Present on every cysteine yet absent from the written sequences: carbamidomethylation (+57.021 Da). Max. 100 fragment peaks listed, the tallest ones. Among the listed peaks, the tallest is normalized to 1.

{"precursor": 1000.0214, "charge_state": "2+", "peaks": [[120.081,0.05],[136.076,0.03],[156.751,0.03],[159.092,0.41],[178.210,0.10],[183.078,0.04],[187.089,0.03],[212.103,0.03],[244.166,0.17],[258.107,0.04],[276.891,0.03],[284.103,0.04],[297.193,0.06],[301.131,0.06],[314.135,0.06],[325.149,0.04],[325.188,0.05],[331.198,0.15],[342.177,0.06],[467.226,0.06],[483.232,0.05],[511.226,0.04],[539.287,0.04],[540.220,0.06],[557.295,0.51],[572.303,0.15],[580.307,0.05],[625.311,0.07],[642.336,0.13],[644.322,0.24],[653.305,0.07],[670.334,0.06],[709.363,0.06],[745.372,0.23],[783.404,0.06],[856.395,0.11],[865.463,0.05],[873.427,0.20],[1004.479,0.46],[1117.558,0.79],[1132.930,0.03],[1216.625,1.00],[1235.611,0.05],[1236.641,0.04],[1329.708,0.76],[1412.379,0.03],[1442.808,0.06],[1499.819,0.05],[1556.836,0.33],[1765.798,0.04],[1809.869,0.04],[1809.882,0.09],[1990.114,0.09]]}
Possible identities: {"AAWNGGLIVLMQTSPESPK": "99%"}
PTMs: none; Calculated monoisotopic mass: 1998.0244 Da; Error: +1.9 ppm; Intensity explained: 81%; Bonds covered: 13 of 18; Stretches of unproven order: A1-N4, P15-E16, P18-K19
Peak labels: {"159.09": "Imm-W", "244.17": "y2", "301.13": "int WN", "314.14": "int SPE", "331.20": "y3", "342.18": "int NGGL", "539.29": "y5-H2O", "540.22": "b6-NH3", "557.30": "y5", "642.34": "a7", "644.32": "y6", "653.31": "b7-NH3", "670.33": "b7", "745.37": "y7", "783.40": "b8", "856.40": "y8-NH3", "865.46": "b9-NH3", "873.43": "y8", "1004.48": "y9", "1117.56": "y10", "1216.63": "y11", "1236.64": "b12-H2O", "1329.71": "y12", "1442.81": "y13", "1499.82": "y14", "1556.84": "y15"}

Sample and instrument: The study's record names Spodoptera frugiperda and Trichoplusia ni. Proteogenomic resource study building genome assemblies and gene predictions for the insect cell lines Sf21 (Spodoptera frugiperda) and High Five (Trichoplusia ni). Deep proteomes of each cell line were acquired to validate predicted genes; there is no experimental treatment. Experimental condition: strain: High Five; material: cells; extract: tryptic peptides, high pH reversed-phase prefractionated; method: MaxQuant Andromeda peak list, HCD FTMS. Proteolysis was carried out with trypsin. Fragments with a clear isotope pattern were recalculated as singly charged ions.